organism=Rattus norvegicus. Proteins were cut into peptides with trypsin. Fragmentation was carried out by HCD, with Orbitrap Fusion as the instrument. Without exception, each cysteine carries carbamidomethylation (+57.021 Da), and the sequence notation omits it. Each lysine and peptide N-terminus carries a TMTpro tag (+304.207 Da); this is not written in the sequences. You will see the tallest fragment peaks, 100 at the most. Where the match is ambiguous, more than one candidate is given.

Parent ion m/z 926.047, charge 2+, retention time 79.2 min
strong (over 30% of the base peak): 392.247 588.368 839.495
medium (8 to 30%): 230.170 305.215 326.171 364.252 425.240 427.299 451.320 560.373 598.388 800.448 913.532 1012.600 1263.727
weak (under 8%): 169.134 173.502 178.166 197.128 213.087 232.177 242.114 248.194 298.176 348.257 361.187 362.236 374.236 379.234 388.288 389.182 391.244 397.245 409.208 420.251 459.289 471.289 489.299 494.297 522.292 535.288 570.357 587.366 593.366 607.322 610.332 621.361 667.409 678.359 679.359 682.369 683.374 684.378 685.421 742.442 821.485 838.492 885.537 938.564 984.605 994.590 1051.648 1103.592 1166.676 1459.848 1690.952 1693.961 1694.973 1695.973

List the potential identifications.
SPVPDLVPGSFK, confident, 99%

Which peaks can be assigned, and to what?
y1 at 451.320; y2 at 598.388; y4 at 742.442; y5 at 839.495; y6 at 938.564; y7 at 1051.648; y9 at 1263.727; y11 at 1459.848; b1 at 392.247; b2 at 489.299; b3 at 588.368; b4 at 685.421; b5 at 800.448; b6 at 913.532; b7 at 1012.600; b9 at 1166.676; y5-H2O at 821.485; b2-H2O at 471.289; b3-H2O at 570.357; b4-H2O at 667.409; b7-H2O at 994.590; a1 at 364.252; a3 at 560.373; a6 at 885.537; a7 at 984.605; int. PV-CO at 169.134; int. PV at 197.128; int. PD at 213.087; int. PGS at 242.114; int. PDL at 326.171; int. PGSF at 389.182; int. PVPD at 409.208; int. VPDL at 425.240; int. PVPDL at 522.292; int. PVPDLV at 621.361; intact tag at 305.215

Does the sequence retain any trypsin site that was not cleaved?
None.

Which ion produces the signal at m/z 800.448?
You are looking at b5 at m/z 800.448, which corresponds to the first 5 residues (SPVPD), charge 1+.

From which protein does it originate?
Fibrinogen alpha chain (Fga, P06399), residues 228 to 239; it is shared, with other genes numbering 1.

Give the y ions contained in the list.
y1, y2, y4, y5, y6, y7, y9 and y11.